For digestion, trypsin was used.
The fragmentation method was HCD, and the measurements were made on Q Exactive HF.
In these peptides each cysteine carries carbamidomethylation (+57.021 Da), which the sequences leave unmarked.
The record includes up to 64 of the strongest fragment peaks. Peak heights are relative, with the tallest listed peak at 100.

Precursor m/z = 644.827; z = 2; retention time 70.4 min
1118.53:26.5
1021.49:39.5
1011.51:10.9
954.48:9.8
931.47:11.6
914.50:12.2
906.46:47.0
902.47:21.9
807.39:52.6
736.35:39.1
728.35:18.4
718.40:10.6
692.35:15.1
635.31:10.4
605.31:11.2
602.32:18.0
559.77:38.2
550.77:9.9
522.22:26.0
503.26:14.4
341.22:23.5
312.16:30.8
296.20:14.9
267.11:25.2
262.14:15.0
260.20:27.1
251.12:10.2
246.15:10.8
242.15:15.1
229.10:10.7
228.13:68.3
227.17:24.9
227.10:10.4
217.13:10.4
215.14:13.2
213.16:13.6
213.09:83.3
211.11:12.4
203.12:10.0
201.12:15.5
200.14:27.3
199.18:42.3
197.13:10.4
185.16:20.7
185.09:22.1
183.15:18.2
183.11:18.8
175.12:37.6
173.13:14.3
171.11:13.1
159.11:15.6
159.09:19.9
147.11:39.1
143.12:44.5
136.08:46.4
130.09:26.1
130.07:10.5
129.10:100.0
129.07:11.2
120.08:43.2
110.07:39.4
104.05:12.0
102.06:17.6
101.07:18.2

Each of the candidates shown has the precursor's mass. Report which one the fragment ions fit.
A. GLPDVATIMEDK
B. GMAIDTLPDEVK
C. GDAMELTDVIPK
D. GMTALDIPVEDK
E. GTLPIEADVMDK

Best fit: A
b and y ions with a match: 11 for A, 1 for B, 1 for C, 2 for D and 2 for E.

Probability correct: 0.99
Marked peaks:
immonium E 102.06
immonium M 104.05
y1-H2O 129.10
y1-NH3 130.09
a2 143.12
y1 147.11
b2 171.11
y2 262.14
internal PDV 312.16
y4 522.22
y10-H2O(2+) 550.77
y10(2+) 559.77
y5 635.31
y6 736.35
y7 807.39
y8 906.46
y9 1021.49
y10 1118.53